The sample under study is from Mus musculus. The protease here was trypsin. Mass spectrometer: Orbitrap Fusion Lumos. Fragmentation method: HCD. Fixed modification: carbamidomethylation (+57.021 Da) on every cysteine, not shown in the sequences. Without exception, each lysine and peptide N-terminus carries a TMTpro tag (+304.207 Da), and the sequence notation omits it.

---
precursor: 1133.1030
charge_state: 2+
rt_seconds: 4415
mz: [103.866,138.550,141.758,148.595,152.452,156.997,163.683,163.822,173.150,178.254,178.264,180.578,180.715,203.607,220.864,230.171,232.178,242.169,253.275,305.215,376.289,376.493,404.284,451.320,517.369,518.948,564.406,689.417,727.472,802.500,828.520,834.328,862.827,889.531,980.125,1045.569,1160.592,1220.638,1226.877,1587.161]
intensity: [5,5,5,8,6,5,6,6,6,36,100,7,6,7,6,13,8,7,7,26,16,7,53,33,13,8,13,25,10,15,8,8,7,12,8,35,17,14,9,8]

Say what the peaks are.
451.320 y1 +K, 564.406 y2 +L, 727.472 y3 +Y, 828.520 y4 +T, 1045.569 y6 +GC, 1160.592 y7 +D, 404.284 b1 +V, 517.369 b2 +L, 689.417 b4 +GD, 802.500 b5 +L, 889.531 b6 +S, 1220.638 b9 +SED, 376.289 a1, 305.215 intact tag

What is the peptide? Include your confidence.
VLGDLSSEDGCTYLK
Probability: 99%

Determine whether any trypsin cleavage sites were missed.
None.

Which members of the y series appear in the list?
y1, y2, y3, y4, y6 and y7.

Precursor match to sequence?
Taking 1133.1000 as the calculated m/z, the error equals +2.6 ppm.